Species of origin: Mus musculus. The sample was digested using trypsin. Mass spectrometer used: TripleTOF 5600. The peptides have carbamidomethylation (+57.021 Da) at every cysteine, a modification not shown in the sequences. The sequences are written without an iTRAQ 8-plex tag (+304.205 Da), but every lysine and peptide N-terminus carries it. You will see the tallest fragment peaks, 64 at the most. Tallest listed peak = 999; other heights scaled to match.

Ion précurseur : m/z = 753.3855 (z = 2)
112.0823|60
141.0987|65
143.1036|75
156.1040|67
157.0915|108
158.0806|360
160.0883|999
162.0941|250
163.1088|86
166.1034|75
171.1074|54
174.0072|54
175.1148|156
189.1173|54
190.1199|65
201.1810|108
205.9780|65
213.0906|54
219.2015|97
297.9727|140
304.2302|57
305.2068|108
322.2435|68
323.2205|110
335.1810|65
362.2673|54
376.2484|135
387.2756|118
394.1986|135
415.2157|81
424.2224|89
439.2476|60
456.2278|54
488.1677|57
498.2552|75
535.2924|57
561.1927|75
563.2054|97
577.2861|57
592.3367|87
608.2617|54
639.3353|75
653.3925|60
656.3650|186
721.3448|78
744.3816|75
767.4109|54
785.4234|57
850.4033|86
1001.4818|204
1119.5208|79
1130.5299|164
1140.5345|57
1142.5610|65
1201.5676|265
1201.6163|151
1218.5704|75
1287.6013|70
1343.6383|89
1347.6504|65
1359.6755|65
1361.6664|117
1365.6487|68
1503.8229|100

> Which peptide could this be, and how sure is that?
{"AESEEGPDVLR": "99%"}

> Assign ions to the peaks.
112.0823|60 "?"
141.0987|65 "?"
143.1036|75 "?"
156.1040|67 "?"
157.0915|108 "?"
158.0806|360 "?"
160.0883|999 "?"
162.0941|250 "?"
163.1088|86 "?"
166.1034|75 "?"
171.1074|54 "?"
174.0072|54 "?"
175.1148|156 "?"
189.1173|54 "?"
190.1199|65 "?"
201.1810|108 "?"
205.9780|65 "?"
213.0906|54 "?"
219.2015|97 "?"
297.9727|140 "?"
304.2302|57 "?"
305.2068|108 "?"
322.2435|68 "?"
323.2205|110 "?"
335.1810|65 "?"
362.2673|54 "?"
376.2484|135 "b1"
387.2756|118 "y3"
394.1986|135 "?"
415.2157|81 "?"
424.2224|89 "?"
439.2476|60 "?"
456.2278|54 "?"
488.1677|57 "?"
498.2552|75 "?"
535.2924|57 "?"
561.1927|75 "?"
563.2054|97 "?"
577.2861|57 "?"
592.3367|87 "?"
608.2617|54 "?"
639.3353|75 "y6-NH3"
653.3925|60 "?"
656.3650|186 "y6"
721.3448|78 "?"
744.3816|75 "prec-H2O++"
767.4109|54 "y7-H2O"
785.4234|57 "y7"
850.4033|86 "b5"
1001.4818|204 "y9"
1119.5208|79 "b8"
1130.5299|164 "y10"
1140.5345|57 "?"
1142.5610|65 "?"
1201.5676|265 "?"
1201.6163|151 "?"
1218.5704|75 "b9"
1287.6013|70 "?"
1343.6383|89 "?"
1347.6504|65 "?"
1359.6755|65 "?"
1361.6664|117 "?"
1365.6487|68 "?"
1503.8229|100 "?"